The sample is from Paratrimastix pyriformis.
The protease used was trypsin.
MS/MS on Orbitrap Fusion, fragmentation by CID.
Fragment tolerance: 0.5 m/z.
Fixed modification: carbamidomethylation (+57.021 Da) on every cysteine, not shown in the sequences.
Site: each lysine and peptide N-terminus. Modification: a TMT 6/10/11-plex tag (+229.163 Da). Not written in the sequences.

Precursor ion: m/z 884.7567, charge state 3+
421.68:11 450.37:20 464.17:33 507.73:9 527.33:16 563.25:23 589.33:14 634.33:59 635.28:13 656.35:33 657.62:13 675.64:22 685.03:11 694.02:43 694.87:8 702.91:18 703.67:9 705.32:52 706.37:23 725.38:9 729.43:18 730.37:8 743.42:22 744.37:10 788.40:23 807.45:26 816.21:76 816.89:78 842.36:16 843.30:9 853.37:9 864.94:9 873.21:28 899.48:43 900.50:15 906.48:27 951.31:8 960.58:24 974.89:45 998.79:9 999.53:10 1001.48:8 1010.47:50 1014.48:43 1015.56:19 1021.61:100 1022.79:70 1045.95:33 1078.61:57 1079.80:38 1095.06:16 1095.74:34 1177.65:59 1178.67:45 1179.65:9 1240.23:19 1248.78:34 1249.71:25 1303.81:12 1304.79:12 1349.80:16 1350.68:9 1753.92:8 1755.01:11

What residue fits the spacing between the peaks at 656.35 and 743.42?
The gap comes to 87.07. The residue that fits is serine (S), residue mass 87.03.

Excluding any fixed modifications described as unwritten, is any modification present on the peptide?
Nope.

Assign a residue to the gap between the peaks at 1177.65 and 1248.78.
The step is 71.13; alanine (A) has residue mass 71.04 and matches it.

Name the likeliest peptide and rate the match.
ALLESYDGPQTAYDGHAAVCER (0.99)

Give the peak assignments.
y3	464.17
y4	563.25
y5	634.33
y6	705.32
y7	842.36
y7 2+	421.68
y8	899.48
y8 2+	450.37
y9	1014.48
y9 2+	507.73
y10	1177.65
y10 2+	589.33
y11	1248.78
y12	1349.80
y12 2+	675.64
y15 2+	816.21
y18 2+	998.79
b3	527.33
b4	656.35
b5	743.42
b6	906.48
b7	1021.61
b8	1078.61
b10	1303.81
b11 2+	702.91
b14	1753.92
b16 2+	974.89
b17 2+	1010.47
b18 2+	1045.95
b19 2+	1095.06
y15-H2O 2+	807.45
y16-H2O 2+	864.94
b5-H2O	725.38
b11-H2O 2+	694.02
b12-H2O 2+	729.43
y5 isotope	635.28
y6 isotope	706.37
b5 isotope	744.37
y7 isotope	843.30
y8 isotope	900.50
y9 isotope	1015.56
b7 isotope	1022.79
b8 isotope	1079.80
y10 isotope	1178.67
y11 isotope	1249.71
b10 isotope	1304.79
y12 isotope	1350.68